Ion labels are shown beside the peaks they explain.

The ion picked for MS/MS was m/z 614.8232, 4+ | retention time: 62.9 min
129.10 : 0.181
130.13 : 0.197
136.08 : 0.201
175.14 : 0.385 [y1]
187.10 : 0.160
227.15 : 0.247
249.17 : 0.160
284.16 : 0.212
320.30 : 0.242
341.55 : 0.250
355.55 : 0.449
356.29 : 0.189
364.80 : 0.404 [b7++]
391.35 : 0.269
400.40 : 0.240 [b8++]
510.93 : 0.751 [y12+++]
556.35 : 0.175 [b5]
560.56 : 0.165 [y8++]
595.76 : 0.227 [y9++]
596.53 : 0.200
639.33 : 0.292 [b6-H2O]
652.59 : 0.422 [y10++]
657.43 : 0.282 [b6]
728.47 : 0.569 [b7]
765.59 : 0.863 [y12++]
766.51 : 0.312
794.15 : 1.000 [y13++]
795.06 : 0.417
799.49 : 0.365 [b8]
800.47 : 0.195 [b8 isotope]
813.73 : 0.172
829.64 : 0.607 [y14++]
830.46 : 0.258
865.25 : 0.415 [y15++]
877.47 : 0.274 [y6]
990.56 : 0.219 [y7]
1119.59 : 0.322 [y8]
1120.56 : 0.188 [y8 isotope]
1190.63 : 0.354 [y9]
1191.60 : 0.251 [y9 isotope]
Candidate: QRTLGTAAAGPELAELQEMWKR (98%)
Explained intensity: 69%
Bonds covered: 12 of 21
Protein match: Spectrin beta chain (Sptbn2, Q68FG2)

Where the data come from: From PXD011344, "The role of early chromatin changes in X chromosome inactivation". Material from Mus musculus was analysed. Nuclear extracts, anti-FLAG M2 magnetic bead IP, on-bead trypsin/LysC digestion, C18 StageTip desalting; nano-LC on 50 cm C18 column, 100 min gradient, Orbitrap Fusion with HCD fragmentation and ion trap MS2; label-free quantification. Proteins were proteolysed with trypsin. Tandem mass spectra were obtained on Orbitrap Fusion by means of HCD fragmentation. Fragment m/z values are accurate only to about 0.5.